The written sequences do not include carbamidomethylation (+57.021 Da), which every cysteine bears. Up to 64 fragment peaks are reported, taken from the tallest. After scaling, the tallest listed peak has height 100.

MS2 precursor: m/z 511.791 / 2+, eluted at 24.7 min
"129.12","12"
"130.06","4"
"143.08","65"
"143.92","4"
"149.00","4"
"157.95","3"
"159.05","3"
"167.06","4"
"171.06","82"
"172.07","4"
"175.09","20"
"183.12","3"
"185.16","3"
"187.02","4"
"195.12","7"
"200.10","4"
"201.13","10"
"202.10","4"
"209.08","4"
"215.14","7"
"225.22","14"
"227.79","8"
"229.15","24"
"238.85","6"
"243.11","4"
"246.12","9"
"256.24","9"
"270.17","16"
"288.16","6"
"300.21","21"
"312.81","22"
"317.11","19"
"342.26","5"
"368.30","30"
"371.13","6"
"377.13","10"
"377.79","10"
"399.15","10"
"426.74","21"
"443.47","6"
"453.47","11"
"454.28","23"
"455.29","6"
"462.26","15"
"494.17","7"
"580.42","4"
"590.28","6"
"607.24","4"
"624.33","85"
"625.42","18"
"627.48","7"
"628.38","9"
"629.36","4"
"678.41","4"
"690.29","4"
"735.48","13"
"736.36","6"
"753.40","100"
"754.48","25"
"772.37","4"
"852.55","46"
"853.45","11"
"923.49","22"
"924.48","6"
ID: VAVELGHAAR - 0.99
Mods: none
Monoisotopic mass: 1021.5669 Da
Share of listed intensity explained: 77%
Backbone bonds with an ion: 9 of 9
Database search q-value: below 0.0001
Protein's organism: Mycolicibacterium smegmatis
Observed mass: 1021.567 Da
Annotated peaks:
"129.12","12" "?"
"130.06","4" "?"
"143.08","65" "a2"
"143.92","4" "?"
"149.00","4" "?"
"157.95","3" "?"
"159.05","3" "?"
"167.06","4" "?"
"171.06","82" "b2"
"172.07","4" "?"
"175.09","20" "y1"
"183.12","3" "?"
"185.16","3" "?"
"187.02","4" "?"
"195.12","7" "?"
"200.10","4" "?"
"201.13","10" "?"
"202.10","4" "?"
"209.08","4" "?"
"215.14","7" "?"
"225.22","14" "?"
"227.79","8" "?"
"229.15","24" "y2-NH3"
"238.85","6" "?"
"243.11","4" "?"
"246.12","9" "y2"
"256.24","9" "y5++"
"270.17","16" "b3"
"288.16","6" "?"
"300.21","21" "y3-NH3"
"312.81","22" "y6++"
"317.11","19" "y3"
"342.26","5" "?"
"368.30","30" "y7-H2O++"
"371.13","6" "a4"
"377.13","10" "y7++"
"377.79","10" "?"
"399.15","10" "b4"
"426.74","21" "y8++"
"443.47","6" "?"
"453.47","11" "?"
"454.28","23" "y4"
"455.29","6" "y4 13C"
"462.26","15" "y9++"
"494.17","7" "?"
"580.42","4" "?"
"590.28","6" "?"
"607.24","4" "y6-NH3"
"624.33","85" "y6"
"625.42","18" "y6 13C"
"627.48","7" "?"
"628.38","9" "?"
"629.36","4" "?"
"678.41","4" "a7"
"690.29","4" "?"
"735.48","13" "?"
"736.36","6" "?"
"753.40","100" "y7"
"754.48","25" "y7 13C"
"772.37","4" "?"
"852.55","46" "y8"
"853.45","11" "y8 13C"
"923.49","22" "y9"
"924.48","6" "y9 13C"

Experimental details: Taxon: Mycolicibacterium smegmatis. Cells grown in 7H9 to OD600 0.8, lysed by lysozyme, bead-beating and sonication; proteins run briefly on SDS-PAGE, in-gel trypsin digestion; nanoLC on Orbitrap Fusion, HCD, label-free. Conditions of this sample: material: whole cells; medium: Middlebrook 7H9; time: mid-exponential phase (OD600 0.8); genotype: nagA deletion mutant. Peptides were generated by digestion with trypsin. The data come from Orbitrap Fusion. Fragment m/z values are accurate only to about 0.5.